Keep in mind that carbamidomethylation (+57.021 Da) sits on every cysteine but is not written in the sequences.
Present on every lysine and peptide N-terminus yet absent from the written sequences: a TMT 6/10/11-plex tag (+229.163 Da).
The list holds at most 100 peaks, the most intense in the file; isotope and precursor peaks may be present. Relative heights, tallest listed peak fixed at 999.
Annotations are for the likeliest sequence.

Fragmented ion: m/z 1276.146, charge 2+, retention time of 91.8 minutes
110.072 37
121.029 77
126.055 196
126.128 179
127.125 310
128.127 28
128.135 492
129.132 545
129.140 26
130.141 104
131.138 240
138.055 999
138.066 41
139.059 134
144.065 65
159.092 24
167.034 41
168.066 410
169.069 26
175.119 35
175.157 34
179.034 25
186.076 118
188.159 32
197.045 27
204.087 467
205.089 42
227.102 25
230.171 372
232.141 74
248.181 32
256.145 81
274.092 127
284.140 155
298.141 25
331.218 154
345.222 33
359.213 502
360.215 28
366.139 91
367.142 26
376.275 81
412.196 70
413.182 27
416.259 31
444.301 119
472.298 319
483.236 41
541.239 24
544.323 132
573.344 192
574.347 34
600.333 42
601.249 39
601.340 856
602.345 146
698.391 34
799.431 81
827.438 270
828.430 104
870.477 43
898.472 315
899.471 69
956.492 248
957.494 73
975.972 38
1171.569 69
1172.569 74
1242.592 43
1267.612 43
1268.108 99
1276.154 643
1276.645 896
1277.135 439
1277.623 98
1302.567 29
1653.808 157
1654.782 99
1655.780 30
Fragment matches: tag reporter at 126.128, tag reporter at 127.125, tag reporter at 128.127, tag reporter at 128.135, tag reporter at 129.132, tag reporter at 129.140, tag reporter at 130.141, tag reporter at 131.138, immonium W at 159.092, y1 at 175.119, internal EP at 227.102, cleaved tag at 230.171, y2 at 232.141, internal PW-CO at 256.145, internal PW at 284.140, internal PEA at 298.141, a1 at 331.218, y3 at 345.222, b1 at 359.213, b1 13C at 360.215, internal PWQ at 412.196, internal PWE at 413.182, y4 at 416.259, a2 at 444.301, b2 at 472.298, internal APWQ at 483.236, internal QPWE at 541.239, y5 at 544.323, a3 at 573.344, a3 13C at 574.347, b3 at 601.340, b3 13C at 602.345, b4 at 698.391, b5 at 827.438, a6 at 870.477, b6 at 898.472, b6 13C at 899.471, y8 at 956.492, y8 13C at 957.494, y17(2+) at 975.972, y10 at 1171.569, y10 13C at 1172.569, precursor-NH3(2+) at 1267.612, precursor-NH3(2+) 13C at 1268.108, y14 at 1653.808
Peptide call: ELEPEAPWQASQPWEQALGR
Est. probability: 0.99
Modifications: only the fixed ones
Chemical formula: C112[13C]4H172N29[15N]O35
Matched intensity: 55%
Bonds covered: 13 of 19
From protein: Apolipoprotein E (NOP53, A0ABI7Y791)
Protein positions: 29-48
Organism: Felis catus
Neutral mass: 2550.277 Da

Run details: organism=Felis catus. Experimental condition: material: serum. Enzyme: trypsin. Instrument: Q Exactive.